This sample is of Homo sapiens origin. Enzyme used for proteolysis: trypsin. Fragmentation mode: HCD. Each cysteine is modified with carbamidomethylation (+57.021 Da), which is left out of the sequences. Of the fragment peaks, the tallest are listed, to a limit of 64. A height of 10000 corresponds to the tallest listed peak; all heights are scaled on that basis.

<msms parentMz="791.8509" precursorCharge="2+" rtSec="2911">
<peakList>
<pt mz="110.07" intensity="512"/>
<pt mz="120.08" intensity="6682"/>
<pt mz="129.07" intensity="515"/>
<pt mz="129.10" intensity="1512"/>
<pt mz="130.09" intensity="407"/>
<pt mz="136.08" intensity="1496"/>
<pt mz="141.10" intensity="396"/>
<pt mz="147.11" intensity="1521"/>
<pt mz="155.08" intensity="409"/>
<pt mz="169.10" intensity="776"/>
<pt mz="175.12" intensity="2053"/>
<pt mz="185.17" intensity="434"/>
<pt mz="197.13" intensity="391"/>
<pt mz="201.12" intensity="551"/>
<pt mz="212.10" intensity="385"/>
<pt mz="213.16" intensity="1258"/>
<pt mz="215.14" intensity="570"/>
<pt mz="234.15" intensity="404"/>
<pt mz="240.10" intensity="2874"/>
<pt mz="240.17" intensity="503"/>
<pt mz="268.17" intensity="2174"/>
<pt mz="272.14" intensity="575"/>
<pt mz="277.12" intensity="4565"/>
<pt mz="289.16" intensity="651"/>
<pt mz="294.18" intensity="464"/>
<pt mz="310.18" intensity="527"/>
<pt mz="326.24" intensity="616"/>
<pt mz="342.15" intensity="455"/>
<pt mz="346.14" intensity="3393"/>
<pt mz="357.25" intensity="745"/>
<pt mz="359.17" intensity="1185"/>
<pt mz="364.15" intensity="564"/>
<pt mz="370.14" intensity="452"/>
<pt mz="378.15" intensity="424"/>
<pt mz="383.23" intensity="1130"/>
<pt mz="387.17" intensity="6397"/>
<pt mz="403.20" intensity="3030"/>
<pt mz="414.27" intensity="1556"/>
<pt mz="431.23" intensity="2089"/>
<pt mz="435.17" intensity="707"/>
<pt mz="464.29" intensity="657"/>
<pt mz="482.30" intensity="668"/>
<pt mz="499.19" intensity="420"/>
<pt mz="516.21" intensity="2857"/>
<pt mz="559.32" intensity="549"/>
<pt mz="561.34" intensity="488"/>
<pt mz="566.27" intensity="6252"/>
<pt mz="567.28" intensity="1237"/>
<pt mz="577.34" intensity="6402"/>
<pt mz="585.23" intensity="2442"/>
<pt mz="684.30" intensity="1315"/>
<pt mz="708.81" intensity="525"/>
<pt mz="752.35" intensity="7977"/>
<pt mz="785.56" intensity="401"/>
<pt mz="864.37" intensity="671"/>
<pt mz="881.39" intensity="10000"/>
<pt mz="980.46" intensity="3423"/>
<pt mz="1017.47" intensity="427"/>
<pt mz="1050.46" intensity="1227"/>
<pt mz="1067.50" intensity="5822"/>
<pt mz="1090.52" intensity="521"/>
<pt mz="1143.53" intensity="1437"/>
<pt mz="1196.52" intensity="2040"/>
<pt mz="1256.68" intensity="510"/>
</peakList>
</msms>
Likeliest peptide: (pyro)-QQFESVEWYNNR
Reliability: very strong, 99%
Lower-ranked matches: none in contention
Monoisotopic mass: 1581.6848 Da
Precursor mass error: +1.5 ppm
Share of listed intensity explained: 69%
Protein: Endoribonuclease Dicer (DICER1, Q9UPY3)
Position in protein: 393-404
Organism: Homo sapiens
Peak identities: 881.39 is y_6, 752.35 is y_5, 120.08 is imm F, 387.17 is b_3, 566.27 is y_4, 1067.50 is y_8, 277.12 is internal-FE, 980.46 is y_7, 346.14 is internal-FES-H2O, 403.20 is y_3, 240.10 is b_2, 516.21 is b_4, 585.23 is b_5-H2O, 175.12 is y_1, 1196.52 is y_9, 136.08 is imm Y, 684.30 is b_6-H2O, 1050.46 is y_8-NH3, 359.17 is a_3, 864.37 is y_6-NH3, 289.16 is y_2, 272.14 is y_2-NH3, 364.15 is internal-FES, 370.14 is b_3-NH3, 499.19 is b_4-NH3, 212.10 is a_2